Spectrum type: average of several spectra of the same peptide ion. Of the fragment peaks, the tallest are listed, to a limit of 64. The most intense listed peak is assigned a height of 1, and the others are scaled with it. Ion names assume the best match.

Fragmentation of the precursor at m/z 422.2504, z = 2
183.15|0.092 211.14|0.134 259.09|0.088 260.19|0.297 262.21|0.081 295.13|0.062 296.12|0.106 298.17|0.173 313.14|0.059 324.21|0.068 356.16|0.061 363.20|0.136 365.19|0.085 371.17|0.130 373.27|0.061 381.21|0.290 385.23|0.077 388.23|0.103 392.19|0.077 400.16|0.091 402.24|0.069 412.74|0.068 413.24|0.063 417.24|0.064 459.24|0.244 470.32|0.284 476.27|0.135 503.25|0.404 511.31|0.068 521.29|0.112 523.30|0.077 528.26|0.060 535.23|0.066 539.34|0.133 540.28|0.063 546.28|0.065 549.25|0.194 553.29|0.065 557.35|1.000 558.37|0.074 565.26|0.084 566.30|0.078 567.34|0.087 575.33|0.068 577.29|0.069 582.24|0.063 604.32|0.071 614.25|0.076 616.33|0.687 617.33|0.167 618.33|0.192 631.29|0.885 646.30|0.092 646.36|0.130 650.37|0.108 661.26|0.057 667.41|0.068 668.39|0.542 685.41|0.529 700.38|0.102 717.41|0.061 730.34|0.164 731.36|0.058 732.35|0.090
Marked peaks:
- y2 +IK, 260.19
- y3 +I, 373.27
- y4 +P, 470.32
- y5 +S, 557.35
- y6 +Q, 685.41
- y5-18, 539.34
- y6-17, 668.39
- precursor-18^2, 413.24
- QSP-18 internal, 295.13
- SPI internal, 298.17
- QSP internal, 313.14
Top candidate: GTQSPIIK, 0.99
Intensity explained: 32%; Backbone bonds with an ion: 5 of 7; Stretches of unproven order: G1-T2, I7-K8

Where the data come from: Source species: Zea mays. Precursors were fragmented using CID.